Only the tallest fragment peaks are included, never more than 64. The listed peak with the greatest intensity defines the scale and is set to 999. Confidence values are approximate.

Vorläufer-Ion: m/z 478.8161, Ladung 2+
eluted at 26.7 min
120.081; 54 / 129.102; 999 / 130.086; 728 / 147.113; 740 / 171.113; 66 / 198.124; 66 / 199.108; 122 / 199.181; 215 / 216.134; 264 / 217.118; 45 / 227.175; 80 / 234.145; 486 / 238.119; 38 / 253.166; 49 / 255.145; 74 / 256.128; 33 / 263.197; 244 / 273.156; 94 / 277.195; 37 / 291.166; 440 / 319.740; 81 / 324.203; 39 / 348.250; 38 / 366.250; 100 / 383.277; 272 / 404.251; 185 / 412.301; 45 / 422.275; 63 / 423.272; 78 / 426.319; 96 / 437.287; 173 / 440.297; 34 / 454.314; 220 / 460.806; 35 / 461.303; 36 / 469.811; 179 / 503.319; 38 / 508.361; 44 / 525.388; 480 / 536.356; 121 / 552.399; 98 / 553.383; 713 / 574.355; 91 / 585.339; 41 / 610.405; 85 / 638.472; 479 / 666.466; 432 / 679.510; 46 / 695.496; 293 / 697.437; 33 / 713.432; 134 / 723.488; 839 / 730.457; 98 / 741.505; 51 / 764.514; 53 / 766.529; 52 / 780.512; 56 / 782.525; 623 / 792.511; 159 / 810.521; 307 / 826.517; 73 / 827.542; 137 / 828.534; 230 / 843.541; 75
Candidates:
- LLRAVLGSK, 99%
Modifications: none; Calculated monoisotopic mass: 955.6179 Da; Matched intensity: 84%; Precursor neutral mass: 955.618 Da
What each peak is:
120.081; 54 [unknown] / 129.102; 999 [y1-H2O] / 130.086; 728 [y1-NH3] / 147.113; 740 [y1] / 171.113; 66 [internal AV] / 198.124; 66 [unknown] / 199.108; 122 [unknown] / 199.181; 215 [a2] / 216.134; 264 [y2-H2O] / 217.118; 45 [y2-NH3] / 227.175; 80 [b2] / 234.145; 486 [y2] / 238.119; 38 [unknown] / 253.166; 49 [unknown] / 255.145; 74 [unknown] / 256.128; 33 [unknown] / 263.197; 244 [unknown] / 273.156; 94 [y3-H2O] / 277.195; 37 [b5++] / 291.166; 440 [y3] / 319.740; 81 [unknown] / 324.203; 39 [unknown] / 348.250; 38 [unknown] / 366.250; 100 [b3-NH3] / 383.277; 272 [b3] / 404.251; 185 [y4] / 412.301; 45 [unknown] / 422.275; 63 [y8++] / 423.272; 78 [unknown] / 426.319; 96 [a4] / 437.287; 173 [b4-NH3] / 440.297; 34 [internal LRAV] / 454.314; 220 [b4] / 460.806; 35 [unknown] / 461.303; 36 [unknown] / 469.811; 179 [precursor-H2O++] / 503.319; 38 [y5] / 508.361; 44 [unknown] / 525.388; 480 [a5] / 536.356; 121 [b5-NH3] / 552.399; 98 [unknown] / 553.383; 713 [b5] / 574.355; 91 [y6] / 585.339; 41 [unknown] / 610.405; 85 [unknown] / 638.472; 479 [a6] / 666.466; 432 [b6] / 679.510; 46 [unknown] / 695.496; 293 [a7] / 697.437; 33 [unknown] / 713.432; 134 [y7-NH3] / 723.488; 839 [b7] / 730.457; 98 [y7] / 741.505; 51 [unknown] / 764.514; 53 [unknown] / 766.529; 52 [unknown] / 780.512; 56 [unknown] / 782.525; 623 [a8] / 792.511; 159 [b8-H2O] / 810.521; 307 [b8] / 826.517; 73 [y8-NH3] / 827.542; 137 [unknown] / 828.534; 230 [unknown] / 843.541; 75 [y8]

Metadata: Recorded for this sample: run type: standard. Fragmentation technique: HCD. These are synthetic peptides, not a digest.